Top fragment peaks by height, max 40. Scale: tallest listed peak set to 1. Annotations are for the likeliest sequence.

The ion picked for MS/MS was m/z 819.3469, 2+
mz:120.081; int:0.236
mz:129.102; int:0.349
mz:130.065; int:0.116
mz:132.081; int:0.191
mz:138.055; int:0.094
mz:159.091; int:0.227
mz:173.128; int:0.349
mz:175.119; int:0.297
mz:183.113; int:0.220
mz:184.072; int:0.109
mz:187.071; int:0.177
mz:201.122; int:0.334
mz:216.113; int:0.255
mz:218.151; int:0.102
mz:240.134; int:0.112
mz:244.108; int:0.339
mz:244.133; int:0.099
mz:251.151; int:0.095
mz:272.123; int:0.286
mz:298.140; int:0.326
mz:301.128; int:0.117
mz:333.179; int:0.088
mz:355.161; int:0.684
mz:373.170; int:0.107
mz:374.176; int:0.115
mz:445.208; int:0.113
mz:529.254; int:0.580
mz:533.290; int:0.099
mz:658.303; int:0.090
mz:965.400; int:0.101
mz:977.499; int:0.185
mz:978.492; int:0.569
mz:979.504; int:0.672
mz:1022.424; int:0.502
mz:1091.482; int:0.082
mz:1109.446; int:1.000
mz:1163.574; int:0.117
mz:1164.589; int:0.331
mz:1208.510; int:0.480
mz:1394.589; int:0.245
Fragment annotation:
120.08 → imm. F
159.09 → imm. W
175.12 → y1
187.07 → int(GE)
216.11 → a2
244.11 → b2
301.13 → b3
373.17 → int(GEVS)
529.25 → y4
658.30 → y5
965.40 → y7
1022.42 → y8
1109.45 → b10
1208.51 → y10
1394.59 → y12
Proposed peptide: GWGEVSGFC(cam)EPC(cam)PR - high, 99%
Modifications: carbamidomethylation on C9 and carbamidomethylation on C12; Formula: C70H100N20O22S2; Theoretical neutral mass: 1636.6762 Da; Precursor error: +1.8 ppm; Intensity explained: 45%; Bonds covered: 8 of 13; Source protein: Uncharacterized protein (DPMN_116489, A0A9D4QU00); Location: 1472-1485; Species: Dreissena polymorpha; Order not shown by the fragments: G1-W2, V5-S6, F8-C9, P11-P13

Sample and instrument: The sample derives from Dreissena polymorpha. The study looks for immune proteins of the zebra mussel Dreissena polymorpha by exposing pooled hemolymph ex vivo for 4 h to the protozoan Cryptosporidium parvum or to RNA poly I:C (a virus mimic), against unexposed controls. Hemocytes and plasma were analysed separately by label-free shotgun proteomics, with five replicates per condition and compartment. Proteolytic enzyme: trypsin. The peptides were measured on Q Exactive HF.